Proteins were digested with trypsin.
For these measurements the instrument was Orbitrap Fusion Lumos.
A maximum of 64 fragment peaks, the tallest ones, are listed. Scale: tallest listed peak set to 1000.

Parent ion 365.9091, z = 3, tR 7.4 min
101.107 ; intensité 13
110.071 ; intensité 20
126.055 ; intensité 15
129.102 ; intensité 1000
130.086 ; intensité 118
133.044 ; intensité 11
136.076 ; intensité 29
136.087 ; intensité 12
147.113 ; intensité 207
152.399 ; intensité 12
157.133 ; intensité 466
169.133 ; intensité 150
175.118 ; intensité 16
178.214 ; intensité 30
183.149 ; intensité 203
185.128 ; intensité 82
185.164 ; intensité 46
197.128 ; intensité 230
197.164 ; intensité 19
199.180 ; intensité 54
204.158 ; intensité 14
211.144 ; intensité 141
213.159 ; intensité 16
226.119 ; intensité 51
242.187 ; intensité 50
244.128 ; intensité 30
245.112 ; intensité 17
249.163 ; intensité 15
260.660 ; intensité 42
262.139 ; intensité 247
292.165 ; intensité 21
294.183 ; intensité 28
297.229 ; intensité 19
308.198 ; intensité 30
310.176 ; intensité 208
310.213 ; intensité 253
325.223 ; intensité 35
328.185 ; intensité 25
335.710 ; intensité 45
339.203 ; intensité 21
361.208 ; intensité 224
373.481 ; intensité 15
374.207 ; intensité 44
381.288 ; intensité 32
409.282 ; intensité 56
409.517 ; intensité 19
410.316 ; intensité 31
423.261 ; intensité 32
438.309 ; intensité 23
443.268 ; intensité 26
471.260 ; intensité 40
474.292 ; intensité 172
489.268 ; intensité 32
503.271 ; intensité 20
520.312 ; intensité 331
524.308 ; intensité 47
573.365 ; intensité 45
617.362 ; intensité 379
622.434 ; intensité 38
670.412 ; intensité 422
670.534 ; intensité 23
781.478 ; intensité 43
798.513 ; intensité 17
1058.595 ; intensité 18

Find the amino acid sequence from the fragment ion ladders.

Neutral precursor mass: 1094.705 Da, from m/z 365.9091 at charge 3+.

y series | from C-terminus | start H2O + H+ (19.018):
y1 147.113: +128.095 = K
y2 262.139: +115.026 = D
y3 361.208: +99.069 = V
y4 474.292: +113.084 = L/I
y5 573.365: +99.073 = V
y6 670.412: +97.047 = P
y7 798.513: +128.101 = K
Interval from the last y ion to the full peptide (MH+): 297.20 = residues not identified by this step

b series, read from the N-terminus, starting from a proton (1.007):
b2 185.128: +184.121 = a gap (could be A + L/I, in either order)
b(n) 622.434: +437.306 = residues not identified by this step

From b 185.128, y 798.513 and the neutral mass: 113.08 = L/I

Sequence with mass gaps: {184.121}LKPVLVDK. L = Leu or Ile.

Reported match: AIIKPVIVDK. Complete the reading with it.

The gap of 184.121 is AI, calculated 184.121.
Its calculated mass is 1094.706 Da, and the precursor gives 1094.705.

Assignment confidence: 0.99
Marked peaks: 101.107 [immonium K], 129.102 [y1-H2O], 130.086 [y1-NH3], 147.113 [y1], 157.133 [a2], 185.128 [b2], 244.128 [y2-H2O], 245.112 [y2-NH3], 262.139 [y2], 310.213 [internal PVI], 325.223 [internal KPV], 328.185 [internal IVD], 335.710 [y6^2+], 361.208 [y3], 409.282 [b4-NH3], 438.309 [internal IKPV], 474.292 [y4], 524.308 [internal PVIVD], 573.365 [y5], 622.434 [b6], 670.412 [y6], 781.478 [y7-NH3], 798.513 [y7]